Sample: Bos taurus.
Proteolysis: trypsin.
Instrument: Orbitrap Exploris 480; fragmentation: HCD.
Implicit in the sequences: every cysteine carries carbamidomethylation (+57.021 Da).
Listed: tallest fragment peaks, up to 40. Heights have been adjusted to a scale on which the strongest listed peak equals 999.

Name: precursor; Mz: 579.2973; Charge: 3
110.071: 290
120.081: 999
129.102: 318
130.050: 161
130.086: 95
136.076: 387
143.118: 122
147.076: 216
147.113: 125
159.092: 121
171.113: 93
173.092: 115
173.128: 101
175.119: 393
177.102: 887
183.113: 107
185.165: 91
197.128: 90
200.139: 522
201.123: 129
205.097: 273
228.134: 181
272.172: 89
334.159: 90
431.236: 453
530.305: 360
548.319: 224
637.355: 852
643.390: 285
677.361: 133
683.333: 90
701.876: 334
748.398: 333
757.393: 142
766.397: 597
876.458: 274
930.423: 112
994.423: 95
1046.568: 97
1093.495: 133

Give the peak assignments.
120.081 = imm. F; 136.076 = imm. Y; 175.119 = y1; 177.102 = a2; 205.097 = b2; 228.134 = internal-VGA; 431.236 = y4; 530.305 = y5; 637.355 = y11^2; 643.390 = y6; 701.876 = y12^2; 757.393 = y13-H2O^2; 766.397 = y13^2; 994.423 = b8; 1093.495 = b9

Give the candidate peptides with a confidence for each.
GFEEPDRYVIVGAQR - 0.99